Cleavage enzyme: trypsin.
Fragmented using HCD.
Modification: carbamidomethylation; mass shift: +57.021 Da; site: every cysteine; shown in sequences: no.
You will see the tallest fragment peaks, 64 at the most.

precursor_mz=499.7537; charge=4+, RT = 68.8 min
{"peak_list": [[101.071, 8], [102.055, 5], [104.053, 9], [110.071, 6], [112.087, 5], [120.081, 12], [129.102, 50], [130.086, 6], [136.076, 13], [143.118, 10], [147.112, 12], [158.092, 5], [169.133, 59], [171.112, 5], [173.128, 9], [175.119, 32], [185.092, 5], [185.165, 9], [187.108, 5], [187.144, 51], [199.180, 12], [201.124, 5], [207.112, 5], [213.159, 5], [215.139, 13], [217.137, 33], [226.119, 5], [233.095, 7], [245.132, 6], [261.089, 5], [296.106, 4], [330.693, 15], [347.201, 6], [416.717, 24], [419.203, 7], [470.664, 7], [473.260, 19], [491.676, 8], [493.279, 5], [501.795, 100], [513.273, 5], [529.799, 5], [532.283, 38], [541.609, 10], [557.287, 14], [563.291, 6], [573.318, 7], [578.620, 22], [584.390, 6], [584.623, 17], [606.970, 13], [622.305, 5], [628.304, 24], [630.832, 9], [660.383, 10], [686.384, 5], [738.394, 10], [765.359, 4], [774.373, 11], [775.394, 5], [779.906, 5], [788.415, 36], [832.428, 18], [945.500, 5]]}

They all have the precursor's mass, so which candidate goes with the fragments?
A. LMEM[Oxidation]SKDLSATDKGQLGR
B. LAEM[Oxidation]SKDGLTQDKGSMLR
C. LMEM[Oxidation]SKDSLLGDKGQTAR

C = LMEM[Oxidation]SKDSLLGDKGQTAR. Count of matched b and y ions: 10 for A, 3 for B and 16 for C.

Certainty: 95%
Interpreted peaks: 101.071 [Imm-Q]; 102.055 [Imm-E]; 104.053 [Imm-M]; 112.087 [Imm-R-NH3]; 158.092 [y1-NH3]; 175.119 [y1]; 217.137 [a2]; 245.132 [b2]; 330.693 [y6++]; 347.201 [y3]; 416.717 [y8++]; 473.260 [y9++]; 529.799 [y10++]; 532.283 [y5]; 541.609 [y15+++]; 573.318 [y11++]; 584.623 [y16+++]; 628.304 [y17+++]; 630.832 [y12++]; 660.383 [y6]; 738.394 [y14++]; 832.428 [y8]